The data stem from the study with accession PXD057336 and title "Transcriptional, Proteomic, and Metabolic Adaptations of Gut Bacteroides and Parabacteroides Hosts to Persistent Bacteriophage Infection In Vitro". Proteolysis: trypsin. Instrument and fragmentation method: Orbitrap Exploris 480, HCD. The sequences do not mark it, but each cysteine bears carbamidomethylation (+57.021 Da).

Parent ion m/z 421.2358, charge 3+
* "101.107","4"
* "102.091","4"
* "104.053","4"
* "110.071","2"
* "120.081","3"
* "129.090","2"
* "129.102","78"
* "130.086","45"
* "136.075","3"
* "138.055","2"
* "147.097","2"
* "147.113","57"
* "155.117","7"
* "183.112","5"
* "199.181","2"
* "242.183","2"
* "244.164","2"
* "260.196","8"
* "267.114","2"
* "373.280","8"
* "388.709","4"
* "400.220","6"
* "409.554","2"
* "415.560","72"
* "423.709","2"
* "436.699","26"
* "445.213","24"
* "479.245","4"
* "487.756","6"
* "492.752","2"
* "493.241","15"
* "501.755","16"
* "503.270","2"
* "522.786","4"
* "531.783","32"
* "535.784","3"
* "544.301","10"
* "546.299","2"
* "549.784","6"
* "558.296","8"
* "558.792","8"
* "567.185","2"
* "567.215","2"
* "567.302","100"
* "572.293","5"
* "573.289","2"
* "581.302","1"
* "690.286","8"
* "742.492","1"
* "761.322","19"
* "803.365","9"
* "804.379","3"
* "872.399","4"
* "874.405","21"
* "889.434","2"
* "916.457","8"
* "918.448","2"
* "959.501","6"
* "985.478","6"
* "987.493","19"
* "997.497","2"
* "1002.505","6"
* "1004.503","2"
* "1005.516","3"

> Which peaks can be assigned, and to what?
y1 +K = 147.113, y2 +L = 260.196, y3 +L = 373.280, y8²⁺ = 503.270, y9²⁺ +G = 531.783, y10²⁺ +A = 567.302, b8²⁺ = 445.213, b9 +L = 1002.505, b9²⁺ = 501.755, b10²⁺ +L = 558.296, y1-H2O = 129.102, y1-NH3 = 130.086, y2-H2O = 242.183, y10-NH3²⁺ = 558.792, b2-NH3 = 183.112, b3-H2O²⁺ = 120.081, b8-NH3 = 872.399, b8-NH3²⁺ = 436.699, b9-NH3 = 985.478, b9-H2O²⁺ = 492.752, b9-NH3²⁺ = 493.241, b10-NH3²⁺ = 549.784, a1 = 101.107, precursor-NH3³⁺ = 415.560, imm M = 104.053

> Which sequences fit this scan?
* KAGMTREDLLK, 0.99

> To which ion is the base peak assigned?
The peak at m/z 567.302 is the ion y10²⁺, which here means the last 10 residues (AGMTREDLLK), charge 2+.

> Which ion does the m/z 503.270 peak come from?
Ion: y8²⁺. m/z: 503.270. Corresponds to the last 8 residues (MTREDLLK), charge 2+.

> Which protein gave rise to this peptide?
Malate dehydrogenase (BT_2510, Q8A4T7, Bacteroides thetaiotaomicron), residues 87 to 97 (other genes whose proteins hold it: 12).